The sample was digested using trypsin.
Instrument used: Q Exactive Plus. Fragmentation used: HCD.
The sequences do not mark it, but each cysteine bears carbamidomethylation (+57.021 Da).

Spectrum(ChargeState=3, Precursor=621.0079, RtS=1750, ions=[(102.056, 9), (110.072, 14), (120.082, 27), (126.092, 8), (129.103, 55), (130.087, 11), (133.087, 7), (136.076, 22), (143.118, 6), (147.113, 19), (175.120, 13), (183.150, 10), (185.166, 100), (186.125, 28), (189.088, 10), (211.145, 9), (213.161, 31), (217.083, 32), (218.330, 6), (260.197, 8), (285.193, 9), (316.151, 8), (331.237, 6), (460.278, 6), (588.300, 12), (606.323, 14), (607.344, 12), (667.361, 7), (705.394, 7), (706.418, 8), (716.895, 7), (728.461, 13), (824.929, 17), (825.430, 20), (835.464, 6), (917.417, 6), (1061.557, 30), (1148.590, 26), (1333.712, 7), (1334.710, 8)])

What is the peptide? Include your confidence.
{"LVSEVGKSPEEVFEALK": "almost certain"}

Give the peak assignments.
y1: 147.113
y2: 260.197
y3: 331.237
y4: 460.278
y5: 607.344
y6: 706.418
y7: 835.464
y9: 1061.557
y10: 1148.590
y12: 1333.712
y12(2+): 667.361
y13(2+): 716.895
y15(2+): 824.929
b2: 213.161
y1-H2O: 129.103
y1-NH3: 130.087
a2: 185.166
int(GK): 186.125
int(SE-CO): 189.088
int(SE): 217.083
int(VGK): 285.193
int(VSE): 316.151
imm(E): 102.056
imm(F): 120.082
y15(2+) iso1: 825.430
y12 iso1: 1334.710

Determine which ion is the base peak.
The peak at m/z 185.166 is assigned to a2, which represents the first 2 residues (LV), charge 1+, minus CO.

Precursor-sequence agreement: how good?
By calculation the m/z is 621.0033, which means an error of +7.4 ppm.

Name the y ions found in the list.
y1, y2, y3, y4, y5, y6, y7, y9, y10, y12, y13 and y15.

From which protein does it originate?
Phosphoenolpyruvate carboxylase 1 (PEP1, P04711), residues 150 to 166 (not unique: other genes encoding it, 6).